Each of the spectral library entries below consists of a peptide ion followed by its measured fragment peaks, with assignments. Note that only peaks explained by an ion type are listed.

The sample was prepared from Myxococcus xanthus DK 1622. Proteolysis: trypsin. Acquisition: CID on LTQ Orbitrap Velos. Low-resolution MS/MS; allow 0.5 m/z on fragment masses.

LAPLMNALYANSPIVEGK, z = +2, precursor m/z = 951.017
(1077.6,999) [y10]
(859.0,917) [y16++]
(914.5,800) [y9]
(843.5,502) [y8]
(1190.7,382) [y11]
(729.4,339) [y7]
(987.7,331) [b9]
(1697.9,319) [b16]
(844.5,282) [y8 isotope]
(642.4,254) [y6]
(824.5,231) [b8]
(807.4,223) [b8-NH3]
(1469.8,221) [b14]
(915.5,216) [y9 isotope]
(1261.7,199) [y12]
(1078.5,193) [y10 isotope]
(640.4,181) [b6]
(1058.6,165) [b10]
(623.4,146) [b6-NH3]
Posterior probability: 0.99